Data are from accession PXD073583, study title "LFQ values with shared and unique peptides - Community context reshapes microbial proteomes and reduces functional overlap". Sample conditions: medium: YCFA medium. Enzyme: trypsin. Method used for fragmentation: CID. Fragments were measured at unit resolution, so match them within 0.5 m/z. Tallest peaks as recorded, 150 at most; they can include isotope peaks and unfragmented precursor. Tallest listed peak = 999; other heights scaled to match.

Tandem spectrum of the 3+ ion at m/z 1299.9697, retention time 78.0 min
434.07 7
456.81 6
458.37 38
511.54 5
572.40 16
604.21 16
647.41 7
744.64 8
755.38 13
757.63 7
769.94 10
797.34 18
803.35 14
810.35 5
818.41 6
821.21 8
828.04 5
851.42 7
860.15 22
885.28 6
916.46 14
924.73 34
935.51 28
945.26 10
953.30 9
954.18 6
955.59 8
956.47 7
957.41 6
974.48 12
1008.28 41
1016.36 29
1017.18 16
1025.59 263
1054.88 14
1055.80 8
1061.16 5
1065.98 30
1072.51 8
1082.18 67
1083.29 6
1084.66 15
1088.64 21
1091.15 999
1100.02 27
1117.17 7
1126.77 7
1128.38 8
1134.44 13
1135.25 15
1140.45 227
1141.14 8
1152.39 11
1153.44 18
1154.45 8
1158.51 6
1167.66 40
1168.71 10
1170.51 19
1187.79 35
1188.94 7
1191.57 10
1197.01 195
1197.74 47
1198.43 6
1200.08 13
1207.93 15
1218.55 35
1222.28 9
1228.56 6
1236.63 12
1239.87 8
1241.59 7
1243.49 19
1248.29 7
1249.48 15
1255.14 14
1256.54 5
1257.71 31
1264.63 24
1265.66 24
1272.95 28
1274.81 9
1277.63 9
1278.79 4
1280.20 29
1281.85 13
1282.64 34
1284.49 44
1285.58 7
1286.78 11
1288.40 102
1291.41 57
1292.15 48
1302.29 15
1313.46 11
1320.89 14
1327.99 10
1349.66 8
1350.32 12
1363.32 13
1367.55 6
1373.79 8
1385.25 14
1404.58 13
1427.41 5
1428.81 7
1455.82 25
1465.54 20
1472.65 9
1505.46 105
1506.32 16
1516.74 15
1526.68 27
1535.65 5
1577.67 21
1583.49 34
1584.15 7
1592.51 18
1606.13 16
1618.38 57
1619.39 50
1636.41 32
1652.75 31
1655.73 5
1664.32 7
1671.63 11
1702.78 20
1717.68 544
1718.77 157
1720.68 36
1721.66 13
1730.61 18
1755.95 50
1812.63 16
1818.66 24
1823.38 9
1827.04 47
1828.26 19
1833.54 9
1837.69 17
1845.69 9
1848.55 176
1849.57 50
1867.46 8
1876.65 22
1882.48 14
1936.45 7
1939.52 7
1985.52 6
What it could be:
  VSSIEQAIDEGYNVIVMPGYAFAEAVVETAGDNPDVK (confidence 90%)
Mods: none
Formula: C172H265N41O60S
Monoisotopic mass: 3896.8666 Da
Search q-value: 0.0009
Source protein: Basic membrane protein A (SAMN02745229_00491, A0A1M5T516)
Position in protein: 124-160
Species: Butyrivibrio fibrisolvens
Order taken from the database: V1-I4, E5-V14, P18-E28, T29-A30, G31-N33, P34-K37
Interpreted peaks: {"458.37": "y9++", "1016.36": "y20-H2O++", "1025.59": "y20++", "1091.15": "y21++", "1140.45": "y22++", "1187.79": "y23-H2O++", "1197.01": "y23++", "1505.46": "b14+", "1506.32": "b14+ isotope", "1577.67": "b30++", "1717.68": "b16+", "1718.77": "b16+ isotope", "1720.68": "b33++", "1755.95": "y33++", "1848.55": "b17+", "1849.57": "b17+ isotope"}